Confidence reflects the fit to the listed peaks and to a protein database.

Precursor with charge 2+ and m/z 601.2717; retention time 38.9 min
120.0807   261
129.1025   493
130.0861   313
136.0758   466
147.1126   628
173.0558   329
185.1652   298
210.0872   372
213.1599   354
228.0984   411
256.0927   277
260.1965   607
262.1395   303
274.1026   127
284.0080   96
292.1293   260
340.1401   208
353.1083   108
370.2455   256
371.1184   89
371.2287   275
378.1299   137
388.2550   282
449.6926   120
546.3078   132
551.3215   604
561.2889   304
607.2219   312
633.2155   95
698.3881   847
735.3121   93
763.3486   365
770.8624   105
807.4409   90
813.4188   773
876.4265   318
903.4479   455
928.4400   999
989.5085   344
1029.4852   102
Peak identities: 147.1126 [y1], 260.1965 [y2], 388.2550 [y3], 551.3215 [y4], 698.3881 [y5], 813.4188 [y6], 928.4400 [y7], 1029.4852 [y8], 173.0558 [b2], 274.1026 [b3], 129.1025 [y1-H2O], 130.0861 [y1-NH3], 370.2455 [y3-H2O], 371.2287 [y3-NH3], 256.0927 [b3-H2O], 371.1184 [b4-H2O], 633.2155 [b6-H2O], 292.1293 [int(YQ)], 378.1299 [int(DDF)], 120.0807 [imm F], 136.0758 [imm Y]
Plausible peptides:
  DGTDDFYQLK - secure
Modified residues: none
Chemical formula: C53H76N12O20
Theoretical neutral mass: 1200.5299 Da
Precursor neutral mass: 1200.529 Da
Stretches of unproven order: D1-G2

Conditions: The sample was prepared from Homo sapiens. The digestion used trypsin. Peptide fragmentation: HCD.